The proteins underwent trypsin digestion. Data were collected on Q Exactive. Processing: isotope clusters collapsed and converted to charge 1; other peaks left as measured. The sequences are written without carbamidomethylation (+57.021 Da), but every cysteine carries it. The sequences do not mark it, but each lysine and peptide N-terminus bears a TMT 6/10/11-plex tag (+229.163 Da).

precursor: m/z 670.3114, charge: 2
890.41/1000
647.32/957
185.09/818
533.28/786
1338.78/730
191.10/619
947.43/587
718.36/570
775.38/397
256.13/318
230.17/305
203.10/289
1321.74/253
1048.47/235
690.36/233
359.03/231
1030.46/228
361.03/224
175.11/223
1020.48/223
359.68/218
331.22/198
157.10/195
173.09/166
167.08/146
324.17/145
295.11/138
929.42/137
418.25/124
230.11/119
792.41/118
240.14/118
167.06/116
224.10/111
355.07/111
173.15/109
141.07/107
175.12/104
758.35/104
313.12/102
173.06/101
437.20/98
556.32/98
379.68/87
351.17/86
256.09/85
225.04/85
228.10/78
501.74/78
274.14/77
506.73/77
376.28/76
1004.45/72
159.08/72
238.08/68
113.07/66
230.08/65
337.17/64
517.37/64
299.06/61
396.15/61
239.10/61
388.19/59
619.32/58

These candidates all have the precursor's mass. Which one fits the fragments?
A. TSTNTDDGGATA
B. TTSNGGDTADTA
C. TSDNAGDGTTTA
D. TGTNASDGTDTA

Choice C (TSDNAGDGTTTA). For the b and y ions, the match counts are 3 for A, 3 for B, 10 for C and 2 for D.

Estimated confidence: almost certain, 99%
Assigned peaks:
  191.10 y2
  331.22 b1
  418.25 b2
  533.28 b3
  647.32 b4
  718.36 b5
  775.38 b6
  890.41 b7
  947.43 b8
  1048.47 b9
  173.09 y2-H2O
  274.14 y3-H2O
  758.35 b6-NH3
  929.42 b8-H2O
  1030.46 b9-H2O
  619.32 a4
  690.36 a5
  1020.48 a9
  141.07 int(GT-H2O)
  159.08 int(GT)
  173.06 int(GD)
  175.11 int(TT-CO)
  185.09 int(TT-H2O)
  203.10 int(TT)
  230.08 int(DN)
  230.17 whole tag